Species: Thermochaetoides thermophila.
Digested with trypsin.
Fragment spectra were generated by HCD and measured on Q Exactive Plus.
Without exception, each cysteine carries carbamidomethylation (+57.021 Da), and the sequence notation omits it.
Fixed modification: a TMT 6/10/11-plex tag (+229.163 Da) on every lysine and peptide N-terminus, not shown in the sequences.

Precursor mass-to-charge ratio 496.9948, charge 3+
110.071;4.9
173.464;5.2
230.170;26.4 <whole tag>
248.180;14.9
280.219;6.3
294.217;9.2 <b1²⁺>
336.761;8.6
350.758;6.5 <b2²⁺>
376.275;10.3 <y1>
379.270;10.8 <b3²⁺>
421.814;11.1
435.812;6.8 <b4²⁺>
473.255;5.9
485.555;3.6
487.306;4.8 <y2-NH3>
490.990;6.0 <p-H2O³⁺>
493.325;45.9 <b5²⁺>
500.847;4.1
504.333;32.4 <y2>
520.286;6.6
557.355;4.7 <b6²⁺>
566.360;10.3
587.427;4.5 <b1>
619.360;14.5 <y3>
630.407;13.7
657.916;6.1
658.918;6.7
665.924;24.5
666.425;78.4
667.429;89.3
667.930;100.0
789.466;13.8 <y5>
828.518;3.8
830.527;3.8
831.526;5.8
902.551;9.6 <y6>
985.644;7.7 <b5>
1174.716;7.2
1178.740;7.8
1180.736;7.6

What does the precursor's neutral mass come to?
The expression (m/z − 1.00728) × 3 evaluates to 1487.963 Da.

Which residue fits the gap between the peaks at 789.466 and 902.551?
The step is 113.085; leucine or isoleucine (L/I) has residue mass 113.084 and matches it.

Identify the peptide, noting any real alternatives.
* KIGIDQK [confident, 99%]

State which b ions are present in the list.
b1, b2, b3, b4, b5 and b6.

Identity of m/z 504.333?
The peak at m/z 504.333 is assigned to y2, which represents the last 2 residues (QK), charge 1+.

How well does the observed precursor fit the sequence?
Calculation gives m/z 496.9954, hence an error of -1.2 ppm.